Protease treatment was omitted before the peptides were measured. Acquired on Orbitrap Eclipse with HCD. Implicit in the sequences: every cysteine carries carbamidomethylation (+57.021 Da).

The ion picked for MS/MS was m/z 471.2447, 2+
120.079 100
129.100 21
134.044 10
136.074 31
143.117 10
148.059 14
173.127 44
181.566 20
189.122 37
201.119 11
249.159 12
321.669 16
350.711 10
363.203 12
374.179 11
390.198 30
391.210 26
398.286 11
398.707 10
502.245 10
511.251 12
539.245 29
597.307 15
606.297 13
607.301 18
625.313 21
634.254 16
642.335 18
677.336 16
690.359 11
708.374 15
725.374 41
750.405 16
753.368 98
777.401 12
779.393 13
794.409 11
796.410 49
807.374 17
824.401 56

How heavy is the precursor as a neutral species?
Subtract 1.00728 from the m/z and multiply the result by 2: 940.475 Da.

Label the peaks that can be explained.
189.12 y2 +AV, 794.41 y7, 391.21 b3 +FSR, 625.31 b5 +FS, 753.37 b6 +Q, 824.40 b7 +A, 690.36 y6-NH3, 777.40 y7-NH3, 374.18 b3-NH3, 607.30 b5-H2O, 807.37 b7-NH3, 725.37 a6, 796.41 a7, 120.08 immonium F

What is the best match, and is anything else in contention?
{"FSRFSQAV": "99%"}

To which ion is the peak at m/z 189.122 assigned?
The ion y2 gives the peak at m/z 189.122; it corresponds to the last 2 residues (AV), charge 1+.

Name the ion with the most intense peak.
The ion observed at m/z 120.079 is immonium F. It represents the immonium ion of phenylalanine.

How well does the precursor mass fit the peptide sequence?
Theoretical m/z 471.2456; mass error -1.9 ppm.